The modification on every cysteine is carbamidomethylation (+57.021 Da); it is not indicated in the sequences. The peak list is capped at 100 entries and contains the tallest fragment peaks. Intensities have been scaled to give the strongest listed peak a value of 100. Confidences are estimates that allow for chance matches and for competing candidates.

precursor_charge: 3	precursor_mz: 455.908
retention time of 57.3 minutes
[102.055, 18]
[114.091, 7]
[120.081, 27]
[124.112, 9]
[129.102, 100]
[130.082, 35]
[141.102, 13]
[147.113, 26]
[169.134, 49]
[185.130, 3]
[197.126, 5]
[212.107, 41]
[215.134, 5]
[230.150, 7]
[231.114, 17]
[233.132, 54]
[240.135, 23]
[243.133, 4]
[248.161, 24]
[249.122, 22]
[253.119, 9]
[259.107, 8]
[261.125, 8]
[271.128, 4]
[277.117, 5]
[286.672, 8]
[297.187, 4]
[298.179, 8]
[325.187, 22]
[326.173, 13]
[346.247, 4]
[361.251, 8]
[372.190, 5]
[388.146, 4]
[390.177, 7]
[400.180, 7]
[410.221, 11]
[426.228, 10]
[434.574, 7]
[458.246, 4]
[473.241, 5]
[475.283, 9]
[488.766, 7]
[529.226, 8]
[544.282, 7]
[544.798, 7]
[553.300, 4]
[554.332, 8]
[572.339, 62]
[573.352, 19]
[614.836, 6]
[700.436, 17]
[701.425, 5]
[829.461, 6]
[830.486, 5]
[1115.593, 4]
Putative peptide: M(+15.99)IEFEKPNITK - 99%
Modifications: oxidation on M1; Elemental formula: C61H100N14O19S; Theoretical neutral mass: 1364.7010 Da; Bonds covered: 9 of 10; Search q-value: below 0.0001; Protein's organism: Streptococcus pneumoniae; Observed mass: 1364.702 Da; Order not shown by the fragments: M1-I2
What each peak is:
102.055: immonium E
120.081: immonium F
129.102: y1-H2O
147.113: y1
197.126: b2-CH4SO
230.150: y2-H2O
233.132: a2
248.161: y2
261.125: b2
286.672: y5²⁺
325.187: internal PNI
326.173: b3-CH4SO
361.251: y3
390.177: b3
434.574: parent-CH4SO³⁺
473.241: b4-CH4SO
475.283: y4
544.282: y9-H2O²⁺
553.300: y9²⁺
554.332: y5-H2O
572.339: y5
700.436: y6
829.461: y7

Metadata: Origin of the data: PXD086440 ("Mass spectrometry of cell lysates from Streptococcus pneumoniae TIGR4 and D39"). Species in the dataset: Streptococcus pneumoniae TIGR4 and Streptococcus pneumoniae D39. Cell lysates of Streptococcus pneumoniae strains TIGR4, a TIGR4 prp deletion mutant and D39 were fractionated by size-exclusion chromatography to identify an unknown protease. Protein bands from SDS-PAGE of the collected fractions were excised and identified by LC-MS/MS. Conditions of this sample: strain: TIGR4; genotype: wild type; material: cell lysate; extract: size-exclusion fractions 4-5, >10 kDa, SDS-PAGE band. The proteins underwent trypsin digestion. Analysis was carried out on Q Exactive HF.